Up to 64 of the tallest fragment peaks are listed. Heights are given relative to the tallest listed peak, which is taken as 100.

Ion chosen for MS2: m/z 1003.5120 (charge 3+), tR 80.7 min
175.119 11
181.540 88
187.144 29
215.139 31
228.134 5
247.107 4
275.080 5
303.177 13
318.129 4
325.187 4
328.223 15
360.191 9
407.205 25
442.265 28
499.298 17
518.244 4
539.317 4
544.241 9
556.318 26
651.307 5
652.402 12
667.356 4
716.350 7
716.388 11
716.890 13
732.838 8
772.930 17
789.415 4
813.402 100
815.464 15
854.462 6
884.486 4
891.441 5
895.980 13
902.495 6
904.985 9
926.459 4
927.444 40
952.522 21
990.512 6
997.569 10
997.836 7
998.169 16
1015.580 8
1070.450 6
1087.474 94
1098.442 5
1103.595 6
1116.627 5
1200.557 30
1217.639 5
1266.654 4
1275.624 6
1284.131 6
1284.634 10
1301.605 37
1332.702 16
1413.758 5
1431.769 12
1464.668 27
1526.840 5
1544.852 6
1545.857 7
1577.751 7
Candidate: TILNPIYSITTDVLYTIC[+57.0215]NPC[+57.0215]GPVQR (confidence 99%)
Molecular formula: C133H214N34O41S2; Error: -0.2 ppm; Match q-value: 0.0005; Species: Homo sapiens
Peak identities:
* 175.119 = y1
* 187.144 = a2
* 215.139 = b2
* 228.134 = int LN
* 275.080 = int C[+57.0215]N
* 303.177 = y2
* 318.129 = int TTD
* 325.187 = int LNP
* 328.223 = b3
* 407.205 = y7(2+)
* 442.265 = b4
* 499.298 = y4
* 539.317 = b5
* 544.241 = y9(2+)
* 556.318 = y5
* 651.307 = y11(2+)
* 652.402 = b6
* 716.350 = y6
* 732.838 = y12(2+)
* 813.402 = y7
* 815.464 = b7
* 884.486 = b8-H2O
* 902.495 = b8
* 927.444 = y8
* 997.569 = b9-H2O
* 997.836 = p-NH3(3+)
* 998.169 = p-NH3(3+) M+1
* 1015.580 = b9
* 1070.450 = y9-NH3
* 1087.474 = y9
* 1116.627 = b10
* 1200.557 = y10
* 1275.624 = y22-NH3(2+)
* 1284.131 = y22(2+)
* 1284.634 = y22(2+) M+1
* 1301.605 = y11
* 1332.702 = b12
* 1413.758 = b13-H2O
* 1431.769 = b13
* 1464.668 = y12
* 1526.840 = b14-H2O
* 1544.852 = b14
* 1545.857 = b14 M+1
* 1577.751 = y13

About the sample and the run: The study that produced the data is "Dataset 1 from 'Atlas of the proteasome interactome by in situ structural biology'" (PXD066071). Source species: Homo sapiens. Conditions of this sample: treatment: in situ SDA crosslinking with UV; fraction: SEC fraction 5. Proteolytic enzyme: trypsin. Source instrument: Orbitrap Eclipse.